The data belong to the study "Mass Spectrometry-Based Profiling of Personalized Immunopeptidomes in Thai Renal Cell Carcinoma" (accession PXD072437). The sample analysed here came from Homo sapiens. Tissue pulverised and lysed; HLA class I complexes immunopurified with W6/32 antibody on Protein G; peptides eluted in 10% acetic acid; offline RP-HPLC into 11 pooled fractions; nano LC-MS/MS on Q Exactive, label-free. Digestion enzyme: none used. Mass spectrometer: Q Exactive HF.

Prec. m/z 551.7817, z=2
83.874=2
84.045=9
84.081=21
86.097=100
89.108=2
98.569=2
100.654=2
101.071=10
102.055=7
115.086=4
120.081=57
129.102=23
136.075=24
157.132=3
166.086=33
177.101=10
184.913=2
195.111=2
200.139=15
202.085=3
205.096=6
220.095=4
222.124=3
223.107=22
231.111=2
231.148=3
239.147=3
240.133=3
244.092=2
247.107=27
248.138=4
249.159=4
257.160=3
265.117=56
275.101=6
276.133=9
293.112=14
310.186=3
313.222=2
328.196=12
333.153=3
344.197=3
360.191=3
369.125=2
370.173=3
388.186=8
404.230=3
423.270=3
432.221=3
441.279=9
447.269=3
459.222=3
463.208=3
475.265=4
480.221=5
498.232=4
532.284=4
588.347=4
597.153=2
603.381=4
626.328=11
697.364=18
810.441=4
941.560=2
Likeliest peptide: EYIAKQFGF
Confidence: 99%
Molecular formula: C54H75N11O14; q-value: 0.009; Source protein: Inositol 1,4,5-trisphosphate-gated calcium channel ITPR1 (ITPR1, Q14643); Order not shown by the fragments: E1-Y2
Peaks accounted for: E-H2O immonium at 84.045, K-NH3 immonium at 84.081, L/I immonium at 86.097, Q immonium at 101.071, a1 at 102.055, F immonium at 120.081, Y immonium at 136.075, y1 at 166.086, internal AK at 200.139, y2-H2O at 205.096, y2 at 223.107, internal QF-CO at 248.138, internal KQ at 257.160, a2 at 265.117, b2-H2O at 275.101, internal QF at 276.133, b2 at 293.112, internal IAK at 313.222, internal AKQ at 328.196, internal QFG at 333.153, y3 at 370.173, b3-H2O at 388.186, internal KQF at 404.230, b7-NH3^2+ at 432.221, internal IAKQ at 441.279, b4-H2O at 459.222, internal AKQF at 475.265, y4-H2O at 480.221, y4 at 498.232, y5 at 626.328, y6 at 697.364, y7 at 810.441